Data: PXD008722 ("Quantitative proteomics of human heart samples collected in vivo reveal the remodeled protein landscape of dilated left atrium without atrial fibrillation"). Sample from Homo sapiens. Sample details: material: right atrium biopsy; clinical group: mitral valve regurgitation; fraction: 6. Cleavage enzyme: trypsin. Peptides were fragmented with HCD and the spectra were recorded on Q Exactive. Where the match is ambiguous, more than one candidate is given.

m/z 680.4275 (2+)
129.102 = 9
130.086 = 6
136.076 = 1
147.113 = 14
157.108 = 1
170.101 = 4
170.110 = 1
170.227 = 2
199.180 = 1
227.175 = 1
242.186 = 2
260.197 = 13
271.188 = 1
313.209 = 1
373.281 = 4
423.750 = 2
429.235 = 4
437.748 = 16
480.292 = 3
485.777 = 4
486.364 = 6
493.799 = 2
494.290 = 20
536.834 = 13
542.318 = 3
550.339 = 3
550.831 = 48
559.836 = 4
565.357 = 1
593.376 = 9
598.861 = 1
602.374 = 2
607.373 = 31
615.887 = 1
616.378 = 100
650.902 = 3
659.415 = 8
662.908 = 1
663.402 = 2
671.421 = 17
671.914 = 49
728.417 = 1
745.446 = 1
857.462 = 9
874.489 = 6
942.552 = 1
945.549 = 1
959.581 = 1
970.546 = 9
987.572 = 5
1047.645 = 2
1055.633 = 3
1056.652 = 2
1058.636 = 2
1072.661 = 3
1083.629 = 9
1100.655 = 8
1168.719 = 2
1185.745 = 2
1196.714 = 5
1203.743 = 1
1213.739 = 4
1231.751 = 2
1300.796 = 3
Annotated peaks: {"y1": 147.113, "y2": 260.197, "y3": 373.281, "y4": 486.364, "y9": 1047.645, "y10": 1203.743, "y10^2": 602.374, "b2": 313.209, "b6": 745.446, "b7": 874.489, "b7^2": 437.748, "b8": 987.572, "b8^2": 494.290, "b9": 1100.655, "b9^2": 550.831, "b10": 1213.739, "b10^2": 607.373, "y1-18": 129.102, "y1-17": 130.086, "y2-18": 242.186, "y10-18": 1185.745, "y10-18^2": 593.376, "b5-17": 565.357, "b6-17": 728.417, "b7-17": 857.462, "b7-17^2": 429.235, "b8-17": 970.546, "b8-17^2": 485.777, "b9-17": 1083.629, "b9-17^2": 542.318, "b10-17": 1196.714, "b10-17^2": 598.861, "a8": 959.581, "a9": 1072.661, "p-18^2": 671.421, "p-17^2": 671.914, "internal LL-28": 199.180, "internal LL": 227.175, "immonium Y": 136.076}
Likeliest peptide: RRLGVYELLLK [99%]
Modified residues: none; Theoretical neutral mass: 1358.8398 Da; Precursor error: +0.5 ppm; Backbone bonds with an ion: 7 of 10; Source protein: Inter-alpha-trypsin inhibitor heavy chain H4 (ITIH4, Q14624); Protein's organism: Homo sapiens; Order taken from the database: L3-Y6